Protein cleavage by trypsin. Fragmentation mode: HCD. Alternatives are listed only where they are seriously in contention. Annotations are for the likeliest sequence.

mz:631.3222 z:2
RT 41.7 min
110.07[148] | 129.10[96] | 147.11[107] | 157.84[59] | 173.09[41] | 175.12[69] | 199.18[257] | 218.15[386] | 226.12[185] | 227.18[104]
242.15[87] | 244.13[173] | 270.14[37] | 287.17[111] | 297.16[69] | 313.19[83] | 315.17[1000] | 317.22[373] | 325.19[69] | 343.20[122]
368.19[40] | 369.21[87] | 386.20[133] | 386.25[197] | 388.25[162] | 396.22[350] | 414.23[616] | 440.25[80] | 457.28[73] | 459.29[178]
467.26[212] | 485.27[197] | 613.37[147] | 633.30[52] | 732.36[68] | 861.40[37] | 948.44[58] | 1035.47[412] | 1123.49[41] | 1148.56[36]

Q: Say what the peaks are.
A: y1 (175.12), y5 (633.30), y6 (732.36), y7 (861.40), y8 (948.44), y9 (1035.47), y10 (1148.56), b2 (227.18), a2 (199.18)

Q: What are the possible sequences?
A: IISSEVQESNR
Certainty: secure, 99%
Next best: none in contention

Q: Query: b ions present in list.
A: b2.